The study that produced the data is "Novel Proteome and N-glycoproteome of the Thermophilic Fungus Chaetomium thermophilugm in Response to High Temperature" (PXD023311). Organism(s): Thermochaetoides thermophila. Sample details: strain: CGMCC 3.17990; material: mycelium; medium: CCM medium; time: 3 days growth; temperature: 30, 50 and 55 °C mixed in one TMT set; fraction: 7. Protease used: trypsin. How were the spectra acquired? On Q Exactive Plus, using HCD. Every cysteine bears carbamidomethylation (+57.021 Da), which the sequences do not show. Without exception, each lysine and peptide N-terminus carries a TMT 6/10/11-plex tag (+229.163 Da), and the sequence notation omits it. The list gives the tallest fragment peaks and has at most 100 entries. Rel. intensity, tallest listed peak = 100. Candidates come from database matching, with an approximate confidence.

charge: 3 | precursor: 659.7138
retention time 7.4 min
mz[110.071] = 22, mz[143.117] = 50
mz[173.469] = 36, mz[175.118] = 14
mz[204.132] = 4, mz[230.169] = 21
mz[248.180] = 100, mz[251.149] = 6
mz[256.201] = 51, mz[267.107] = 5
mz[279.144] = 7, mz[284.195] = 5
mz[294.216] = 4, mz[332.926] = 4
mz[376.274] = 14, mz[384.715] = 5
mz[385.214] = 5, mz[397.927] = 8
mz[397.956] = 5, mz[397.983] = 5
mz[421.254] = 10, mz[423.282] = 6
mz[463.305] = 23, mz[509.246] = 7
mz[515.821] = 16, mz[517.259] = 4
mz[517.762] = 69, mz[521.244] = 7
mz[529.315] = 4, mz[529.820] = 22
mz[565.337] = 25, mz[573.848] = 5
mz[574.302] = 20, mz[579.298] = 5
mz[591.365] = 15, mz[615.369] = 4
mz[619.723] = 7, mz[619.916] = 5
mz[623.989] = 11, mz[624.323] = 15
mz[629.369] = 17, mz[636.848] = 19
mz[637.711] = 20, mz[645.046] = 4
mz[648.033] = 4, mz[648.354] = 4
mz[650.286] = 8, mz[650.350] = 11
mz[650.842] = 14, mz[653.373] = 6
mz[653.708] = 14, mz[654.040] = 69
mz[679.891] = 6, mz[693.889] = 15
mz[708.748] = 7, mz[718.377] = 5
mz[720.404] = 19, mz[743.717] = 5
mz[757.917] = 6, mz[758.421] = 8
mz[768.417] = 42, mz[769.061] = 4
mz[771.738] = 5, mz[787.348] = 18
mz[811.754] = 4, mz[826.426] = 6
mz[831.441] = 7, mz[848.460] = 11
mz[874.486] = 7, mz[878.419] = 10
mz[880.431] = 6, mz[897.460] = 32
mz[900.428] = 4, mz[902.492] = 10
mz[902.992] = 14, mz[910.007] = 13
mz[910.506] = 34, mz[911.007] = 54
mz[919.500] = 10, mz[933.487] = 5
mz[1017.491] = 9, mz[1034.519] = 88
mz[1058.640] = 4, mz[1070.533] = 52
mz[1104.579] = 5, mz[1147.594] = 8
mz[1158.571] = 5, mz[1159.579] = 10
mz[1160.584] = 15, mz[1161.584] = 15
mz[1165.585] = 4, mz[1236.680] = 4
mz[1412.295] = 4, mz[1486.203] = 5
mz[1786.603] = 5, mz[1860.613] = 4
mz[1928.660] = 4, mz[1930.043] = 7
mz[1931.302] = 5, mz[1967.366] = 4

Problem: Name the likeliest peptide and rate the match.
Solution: KTGQGQAQEQSK, probability 99%

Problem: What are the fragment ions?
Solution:
230.169,tag ion
294.216,b1²⁺
376.274,y1
463.305,y2
529.820,b6²⁺
565.337,b7²⁺
591.365,y3
629.369,b8²⁺
653.708,p-H2O³⁺
654.040,p-NH3³⁺
693.889,b9²⁺
720.404,y4
757.917,b10²⁺
758.421,b10²⁺ iso1
831.441,y5-NH3
848.460,y5
919.500,y6
1058.640,b6
1104.579,y8

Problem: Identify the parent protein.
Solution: ABC1 atypical kinase-like domain-containing protein (CTHT_0067700, G0SGV4, Chaetomium thermophilum), residues 57 to 68.